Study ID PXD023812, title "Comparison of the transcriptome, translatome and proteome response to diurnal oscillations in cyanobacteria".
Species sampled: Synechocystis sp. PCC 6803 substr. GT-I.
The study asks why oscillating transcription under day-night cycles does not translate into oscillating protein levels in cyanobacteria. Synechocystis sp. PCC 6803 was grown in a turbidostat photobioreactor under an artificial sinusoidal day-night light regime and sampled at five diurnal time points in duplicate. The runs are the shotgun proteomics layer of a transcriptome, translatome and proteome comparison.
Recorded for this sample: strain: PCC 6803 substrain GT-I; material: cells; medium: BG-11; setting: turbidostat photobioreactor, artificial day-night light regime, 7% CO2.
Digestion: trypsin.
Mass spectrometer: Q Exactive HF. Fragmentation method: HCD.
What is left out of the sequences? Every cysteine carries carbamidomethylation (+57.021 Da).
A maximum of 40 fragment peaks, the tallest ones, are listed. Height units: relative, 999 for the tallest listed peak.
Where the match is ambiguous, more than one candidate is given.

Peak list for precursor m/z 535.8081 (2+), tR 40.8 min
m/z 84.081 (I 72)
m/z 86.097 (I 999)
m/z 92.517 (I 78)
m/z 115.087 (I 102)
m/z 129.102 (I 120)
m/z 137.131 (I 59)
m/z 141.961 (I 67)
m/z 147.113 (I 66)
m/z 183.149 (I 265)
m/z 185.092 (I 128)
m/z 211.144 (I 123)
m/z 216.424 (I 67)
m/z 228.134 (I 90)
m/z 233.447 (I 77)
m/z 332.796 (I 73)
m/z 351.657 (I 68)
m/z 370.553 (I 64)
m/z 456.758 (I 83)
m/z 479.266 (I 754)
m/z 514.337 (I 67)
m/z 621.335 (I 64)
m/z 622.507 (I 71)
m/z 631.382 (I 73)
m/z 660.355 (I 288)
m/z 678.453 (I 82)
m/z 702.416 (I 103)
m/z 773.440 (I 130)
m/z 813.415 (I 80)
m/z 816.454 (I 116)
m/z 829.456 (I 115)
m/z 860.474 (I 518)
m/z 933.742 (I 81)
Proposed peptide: LPSLEAEIAK (high)
Theoretical neutral mass: 1069.6019 Da; Mass error: -0.3 ppm; Share of listed intensity explained: 67%; Bond coverage: 5 of 9; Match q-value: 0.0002; Source protein: UPF0150 protein ssl0259 (ssl0259, P74458); Protein's organism: Synechocystis sp.; Observed mass: 1069.602 Da; Residues the ladder does not order: E5-A9
Peak annotations: y1 147.113, y6 660.355, y7 773.440, y8 860.474, y9++ 479.266, b2 211.144, y1-H2O 129.102, a2 183.149, internal-PS 185.092, imm(K-NH3) 84.081, imm(L/I) 86.097